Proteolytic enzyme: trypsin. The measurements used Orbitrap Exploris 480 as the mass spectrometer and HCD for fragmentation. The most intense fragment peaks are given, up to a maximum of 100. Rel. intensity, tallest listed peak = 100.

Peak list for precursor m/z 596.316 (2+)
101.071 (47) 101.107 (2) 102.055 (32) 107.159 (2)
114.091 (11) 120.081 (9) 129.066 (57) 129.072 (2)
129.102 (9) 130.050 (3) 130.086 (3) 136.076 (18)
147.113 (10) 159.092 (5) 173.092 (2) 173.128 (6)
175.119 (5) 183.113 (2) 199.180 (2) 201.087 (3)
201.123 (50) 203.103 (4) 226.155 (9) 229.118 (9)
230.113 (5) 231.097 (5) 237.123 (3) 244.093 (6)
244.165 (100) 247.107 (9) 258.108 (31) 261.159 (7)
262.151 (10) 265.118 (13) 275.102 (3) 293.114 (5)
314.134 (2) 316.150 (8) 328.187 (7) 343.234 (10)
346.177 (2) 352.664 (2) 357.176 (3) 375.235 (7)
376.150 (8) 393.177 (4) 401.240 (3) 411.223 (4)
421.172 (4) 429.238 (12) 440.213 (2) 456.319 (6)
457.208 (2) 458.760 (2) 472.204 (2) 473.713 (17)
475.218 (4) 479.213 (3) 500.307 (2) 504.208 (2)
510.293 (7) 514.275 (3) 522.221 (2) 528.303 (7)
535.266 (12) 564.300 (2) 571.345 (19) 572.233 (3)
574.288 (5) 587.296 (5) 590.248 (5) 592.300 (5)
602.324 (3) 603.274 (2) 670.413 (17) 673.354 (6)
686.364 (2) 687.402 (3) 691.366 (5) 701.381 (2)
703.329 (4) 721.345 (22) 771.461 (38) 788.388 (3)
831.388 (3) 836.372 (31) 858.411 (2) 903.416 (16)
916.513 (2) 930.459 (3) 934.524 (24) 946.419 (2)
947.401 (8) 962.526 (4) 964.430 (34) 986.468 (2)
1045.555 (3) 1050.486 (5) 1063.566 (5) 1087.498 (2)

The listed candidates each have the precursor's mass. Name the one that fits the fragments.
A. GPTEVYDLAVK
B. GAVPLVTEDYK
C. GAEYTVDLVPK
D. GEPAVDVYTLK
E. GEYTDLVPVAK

Chosen: C (GAEYTVDLVPK).

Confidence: 99%
Fragment matches:
| m/z | ion |
|---|---|
| 147.113 | y1+ |
| 244.165 | y2+ |
| 343.234 | y3+ |
| 456.319 | y4+ |
| 571.345 | y5+ |
| 670.413 | y6+ |
| 771.461 | y7+ |
| 934.524 | y8+ |
| 1063.566 | y9+ |
| 129.066 | b2+ |
| 258.108 | b3+ |
| 421.172 | b4+ |
| 522.221 | b5+ |
| 129.102 | y1-H2O+ |
| 130.086 | y1-NH3+ |
| 226.155 | y2-H2O+ |
| 916.513 | y8-H2O+ |
| 458.760 | y8-H2O++ |
| 1045.555 | y9-H2O+ |
| 504.208 | b5-H2O+ |
| 603.274 | b6-H2O+ |
| 831.388 | b8-H2O+ |
| 930.459 | b9-H2O+ |
| 101.071 | a2+ |
| 230.113 | a3+ |
| 393.177 | a4+ |
| 173.092 | internal-AE-CO |
| 173.128 | internal-TV-CO |
| 183.113 | internal-TV-H2O |
| 201.087 | internal-AE |
| 201.123 | internal-TV |
| 229.118 | internal-DL |
| 237.123 | internal-YT-CO |
| 247.107 | internal-YT-H2O |
| 265.118 | internal-YT |
| 275.102 | internal-EY-H2O |
| 293.114 | internal-EY |
| 316.150 | internal-TVD |
| 328.187 | internal-VDL |
| 479.213 | internal-YTVD |
| 101.107 | imm(K) |
| 102.055 | imm(E) |
| 136.076 | imm(Y) |